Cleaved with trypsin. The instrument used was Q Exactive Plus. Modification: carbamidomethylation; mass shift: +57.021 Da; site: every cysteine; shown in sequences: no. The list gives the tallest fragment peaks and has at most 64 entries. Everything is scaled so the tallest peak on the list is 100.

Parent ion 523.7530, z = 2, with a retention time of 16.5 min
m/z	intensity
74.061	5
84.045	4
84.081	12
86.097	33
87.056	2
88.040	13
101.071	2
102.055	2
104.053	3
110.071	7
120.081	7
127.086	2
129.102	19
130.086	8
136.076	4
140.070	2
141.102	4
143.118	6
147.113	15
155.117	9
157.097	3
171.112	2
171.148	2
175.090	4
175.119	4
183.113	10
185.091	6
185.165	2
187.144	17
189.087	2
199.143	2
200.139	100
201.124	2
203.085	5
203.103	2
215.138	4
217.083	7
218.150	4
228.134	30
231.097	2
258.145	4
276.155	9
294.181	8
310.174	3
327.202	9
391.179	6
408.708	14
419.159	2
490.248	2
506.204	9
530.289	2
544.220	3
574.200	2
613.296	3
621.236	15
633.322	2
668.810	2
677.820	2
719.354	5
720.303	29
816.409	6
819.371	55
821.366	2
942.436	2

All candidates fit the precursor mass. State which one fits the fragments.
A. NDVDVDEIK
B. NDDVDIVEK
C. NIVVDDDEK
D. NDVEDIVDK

Candidate C, NIVVDDDEK.

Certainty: 0.99
Labelled peaks:
- 147.113: y1+
- 276.155: y2+
- 391.179: y3+
- 506.204: y4+
- 621.236: y5+
- 720.303: y6+
- 819.371: y7+
- 228.134: b2+
- 327.202: b3+
- 129.102: y1-H2O+
- 130.086: y1-NH3+
- 258.145: y2-H2O+
- 310.174: b3-NH3+
- 87.056: a1+
- 200.139: a2+
- 171.148: internal VV-CO
- 199.143: internal VV
- 84.045: E-H2O immonium
- 84.081: K-NH3 immonium
- 86.097: L/I immonium
- 88.040: D immonium
- 102.055: E immonium